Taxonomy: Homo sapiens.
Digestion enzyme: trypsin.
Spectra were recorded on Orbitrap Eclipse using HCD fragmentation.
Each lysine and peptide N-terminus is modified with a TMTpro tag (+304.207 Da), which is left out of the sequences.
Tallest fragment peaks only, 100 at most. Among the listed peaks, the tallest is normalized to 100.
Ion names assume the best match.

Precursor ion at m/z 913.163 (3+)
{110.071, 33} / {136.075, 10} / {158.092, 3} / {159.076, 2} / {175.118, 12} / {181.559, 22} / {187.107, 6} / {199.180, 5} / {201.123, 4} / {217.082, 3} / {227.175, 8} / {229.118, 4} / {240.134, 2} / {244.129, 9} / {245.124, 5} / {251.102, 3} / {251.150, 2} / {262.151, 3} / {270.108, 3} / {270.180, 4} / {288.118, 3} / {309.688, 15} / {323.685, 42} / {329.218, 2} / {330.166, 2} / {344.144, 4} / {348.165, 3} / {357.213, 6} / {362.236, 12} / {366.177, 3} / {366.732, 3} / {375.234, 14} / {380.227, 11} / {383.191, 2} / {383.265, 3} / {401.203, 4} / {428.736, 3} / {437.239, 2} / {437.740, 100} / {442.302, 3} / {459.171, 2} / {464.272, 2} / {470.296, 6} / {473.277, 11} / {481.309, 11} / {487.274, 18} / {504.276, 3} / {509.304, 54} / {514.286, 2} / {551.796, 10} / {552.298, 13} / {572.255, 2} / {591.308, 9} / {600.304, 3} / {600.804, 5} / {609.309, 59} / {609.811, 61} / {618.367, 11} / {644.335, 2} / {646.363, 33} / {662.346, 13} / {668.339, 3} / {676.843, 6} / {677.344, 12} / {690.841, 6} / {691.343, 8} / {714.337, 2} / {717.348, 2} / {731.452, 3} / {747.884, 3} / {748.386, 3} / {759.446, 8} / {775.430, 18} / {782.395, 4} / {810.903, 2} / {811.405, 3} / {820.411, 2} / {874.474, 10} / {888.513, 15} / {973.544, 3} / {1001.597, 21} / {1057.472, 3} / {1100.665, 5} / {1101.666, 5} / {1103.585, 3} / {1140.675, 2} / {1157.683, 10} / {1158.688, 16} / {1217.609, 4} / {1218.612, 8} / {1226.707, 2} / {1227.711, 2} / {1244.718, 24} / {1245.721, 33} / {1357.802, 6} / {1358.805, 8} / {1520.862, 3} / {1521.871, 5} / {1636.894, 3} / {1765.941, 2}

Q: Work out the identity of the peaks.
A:
  437.740 b5(2+)
  609.811 b8(2+) iso1
  609.309 b8(2+)
  509.304 b2
  323.685 b3(2+)
  646.363 b3
  110.071 immonium H
  1245.721 y12 iso1
  1244.718 y12
  1001.597 y9
  487.274 b6(2+)
  775.430 y7
  888.513 y8
  375.234 y3
  552.298 b7(2+) iso1
  662.346 y6
  175.118 y1
  362.236 b1
  618.367 a3
  481.309 a2
  380.227 b4(2+)
  874.474 b5
  1157.683 y11
  551.796 b7(2+)
  136.075 immonium Y
  591.308 y5
  244.129 y4-17(2+)
  1358.805 y13 iso1
  691.343 b9(2+) iso1
  227.175 internal-LI
  759.446 b4
  690.841 b9(2+)
  1357.802 y13
  357.213 internal-LSGV
  1101.666 y10 iso1
  1100.665 y10
  245.124 y2-17
  199.180 internal-LI-28
  201.123 internal-LS
  401.203 internal-LASE
  270.180 internal-GVL
  344.144 internal-DVE
  229.118 internal-LD
  1217.609 b8
  288.118 internal-ASE
  366.177 internal-HLD
  270.108 internal-ASE-18
  262.151 y2
  217.082 internal-SE
  731.452 a4
  973.544 b6
  504.276 y4
  158.092 y1-17
  600.304 b8-18(2+)
  383.265 internal-GVLI
  1520.862 y14
  428.736 b5-18(2+)
  1227.711 y12-18 iso1
  459.171 internal-DVED
  159.076 internal-AS
  1226.707 y12-18
  251.150 internal-HL
  330.166 internal-SEL
  644.335 y6-18

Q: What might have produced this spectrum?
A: GFHLDVEDYLSGVLILASELSR (almost certain, 99%)

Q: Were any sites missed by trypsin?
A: The peptide contains none.

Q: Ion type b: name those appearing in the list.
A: b1, b2, b3, b4, b5, b6, b7, b8 and b9.

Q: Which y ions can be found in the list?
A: y1, y2, y3, y4, y5, y6, y7, y8, y9, y10, y11, y12, y13 and y14.

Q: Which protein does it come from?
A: Translin (TSN, Q15631), residues 132 to 153.